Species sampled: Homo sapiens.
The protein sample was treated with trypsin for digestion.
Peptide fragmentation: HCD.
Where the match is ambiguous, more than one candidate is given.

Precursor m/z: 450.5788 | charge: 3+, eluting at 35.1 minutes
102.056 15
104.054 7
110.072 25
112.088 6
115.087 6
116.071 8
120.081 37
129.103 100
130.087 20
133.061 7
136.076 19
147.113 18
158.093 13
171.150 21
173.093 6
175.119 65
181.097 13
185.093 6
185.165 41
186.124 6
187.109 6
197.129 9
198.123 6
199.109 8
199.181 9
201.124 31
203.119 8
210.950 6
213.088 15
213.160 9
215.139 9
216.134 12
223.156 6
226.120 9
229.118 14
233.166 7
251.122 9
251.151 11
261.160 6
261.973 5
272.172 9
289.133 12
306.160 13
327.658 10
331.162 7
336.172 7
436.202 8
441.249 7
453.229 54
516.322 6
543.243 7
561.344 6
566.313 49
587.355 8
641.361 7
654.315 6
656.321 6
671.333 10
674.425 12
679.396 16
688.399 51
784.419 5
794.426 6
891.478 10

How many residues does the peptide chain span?
Length: 11 residues.

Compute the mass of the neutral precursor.
1348.715 Da, where the mass equals 3 times (m/z − 1.00728).

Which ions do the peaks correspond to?
y1 +R (175.12), y2 +M (306.16), y3 +F (453.23), y4 +L (566.31), y5 +I (679.40), y6 +D (794.43), y7 +P (891.48), b2 +KS (216.13), b6 (671.33), b6^2+ (336.17), b7 +I (784.42), y1-NH3 (158.09), y2-NH3 (289.13), y3-NH3 (436.20), b2-H2O (198.12), b2-NH3 (199.11), b4-H2O (441.25), b6-NH3 (654.32), b6-NH3^2+ (327.66), internal SKD (331.16), imm(M) (104.05), imm(R-NH3) (112.09), imm(F) (120.08)

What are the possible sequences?
* KSKDPDILFMR: almost certain